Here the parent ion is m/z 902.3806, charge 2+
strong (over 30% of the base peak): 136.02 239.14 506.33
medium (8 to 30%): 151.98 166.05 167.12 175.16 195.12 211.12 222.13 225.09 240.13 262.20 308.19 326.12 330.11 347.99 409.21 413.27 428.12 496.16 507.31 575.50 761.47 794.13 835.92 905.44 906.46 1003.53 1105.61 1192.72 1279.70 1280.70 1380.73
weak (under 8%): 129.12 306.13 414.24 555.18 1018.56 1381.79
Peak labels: 175.16 [y1]; 262.20 [y2]; 506.33 [y4]; 1003.53 [y9]; 239.14 [b2]; 326.12 [b3]; 761.47 [y7-H3PO4]; 905.44 [y9-H3PO4]; 1018.56 [y10-H3PO4]; 1105.61 [y11-H3PO4]; 1192.72 [y12-H3PO4]; 1279.70 [y13-H3PO4]; 1380.73 [y14-H3PO4]; 222.13 [b2-NH3]; 308.19 [b3-H2O]; 496.16 [b5-H2O]; 211.12 [a2]; 409.21 [y3 or b4-H2O]; 507.31 [y4 isotope]; 906.46 [y9-H3PO4 isotope]; 1280.70 [y13-H3PO4 isotope]; 1381.79 [y14-H3PO4 isotope]
Ranking: {"THSTSSSIGSGES(+79.97)PFSR": 0.95}
Monoisotopic mass: 1802.7472 Da
Precursor error: -0.3 ppm
Share of listed intensity explained: 61%
Species: Mus musculus
Observed mass: 1802.747 Da
Order taken from the database: T1-H2, T4-I8, G9-S13, P14-F15

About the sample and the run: Taxonomy: Mus musculus. Which instrument? Orbitrap Fusion Lumos. Fragment masses are of low resolution, good to about 0.5 m/z.